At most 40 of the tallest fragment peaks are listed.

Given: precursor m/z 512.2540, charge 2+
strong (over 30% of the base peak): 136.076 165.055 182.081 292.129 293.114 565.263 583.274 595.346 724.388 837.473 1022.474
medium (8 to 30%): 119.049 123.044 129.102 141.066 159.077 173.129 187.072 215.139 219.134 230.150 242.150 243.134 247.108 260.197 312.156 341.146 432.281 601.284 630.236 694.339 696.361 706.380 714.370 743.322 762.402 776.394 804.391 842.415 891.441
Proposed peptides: {"LSEPSSLQY": 0.99}
Modifications: none
Elemental formula: C45H70N10O17
Calculated monoisotopic mass: 1022.4920 Da
Precursor error: +1.4 ppm
Intensity explained: 38%
Backbone bonds with an ion: 4 of 8
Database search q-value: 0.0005
Species: Homo sapiens
Precursor neutral mass: 1022.493 Da
Order not fixed by the main ion series: L1-E3, P4-S6
Marked peaks:
y1	182.081
y6	694.339
b6	601.284
b7	714.370
b8	842.415
y2-H2O	292.129
y2-NH3	293.114
b3-H2O	312.156
b6-H2O	583.274
b7-H2O	696.361
a2	173.129
imm. Y	136.076
Likely interfering peptide: GELEYATKI, 2+, precursor 512.27. Ions: b2 187.072, y2 260.197, y4 432.281, y5 595.346, y6 724.388, y7 837.473

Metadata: The origin of the sample is Homo sapiens. Recorded for this sample: material: primary tumor tissue (large intestine); clinical group: mucinous adenocarcinoma; extract: HLA class I peptides (W6/32 immunoprecipitation). Protease: none. Instrument of acquisition: Orbitrap Ascend.